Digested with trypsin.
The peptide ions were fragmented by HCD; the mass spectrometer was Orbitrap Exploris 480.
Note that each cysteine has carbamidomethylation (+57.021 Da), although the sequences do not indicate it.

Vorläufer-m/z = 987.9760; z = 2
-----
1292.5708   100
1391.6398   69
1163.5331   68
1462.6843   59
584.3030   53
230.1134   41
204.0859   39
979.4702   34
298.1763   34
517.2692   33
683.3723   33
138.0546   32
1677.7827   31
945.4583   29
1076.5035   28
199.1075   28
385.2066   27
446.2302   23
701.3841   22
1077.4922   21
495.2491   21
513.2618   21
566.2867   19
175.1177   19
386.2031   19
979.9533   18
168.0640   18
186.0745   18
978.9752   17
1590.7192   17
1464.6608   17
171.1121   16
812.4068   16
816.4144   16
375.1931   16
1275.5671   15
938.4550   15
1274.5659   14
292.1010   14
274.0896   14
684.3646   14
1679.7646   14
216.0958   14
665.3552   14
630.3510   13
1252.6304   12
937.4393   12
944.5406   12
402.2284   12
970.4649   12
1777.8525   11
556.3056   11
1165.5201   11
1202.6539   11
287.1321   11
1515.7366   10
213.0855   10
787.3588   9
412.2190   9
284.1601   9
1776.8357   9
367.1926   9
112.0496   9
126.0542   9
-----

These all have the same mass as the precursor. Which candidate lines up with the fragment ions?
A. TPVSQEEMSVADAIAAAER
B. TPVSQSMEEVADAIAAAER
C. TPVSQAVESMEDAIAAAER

C, sequence TPVSQAVESMEDAIAAAER. Series b and y, matched ions: 17 for A, 17 for B and 25 for C.

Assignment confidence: confident, 99%
Ion assignments:
mz,ion
1292.5708,y12
1391.6398,y13
1163.5331,y11
1462.6843,y14
584.3030,b6
979.4702,precursor-NH3^2
298.1763,b3
517.2692,y5
683.3723,b7
1677.7827,y16
945.4583,y9
1076.5035,y10
199.1075,b2
385.2066,b4
446.2302,y4
701.3841,y7
495.2491,b5-H2O
513.2618,b5
566.2867,b6-H2O
175.1177,y1
386.2031,int VSQA
978.9752,precursor-H2O^2
1590.7192,y15
171.1121,a2
812.4068,b8
816.4144,y8
375.1931,y3
1275.5671,y12-NH3
1274.5659,b12
684.3646,y7-NH3
216.0958,int SQ
665.3552,b7-H2O
630.3510,y6
937.4393,y18^2
1777.8525,y17 M+1
556.3056,a6
287.1321,y2-NH3
787.3588,y15-NH3^2
412.2190,int PVSQ
284.1601,int PVS
1776.8357,y17
367.1926,b4-H2O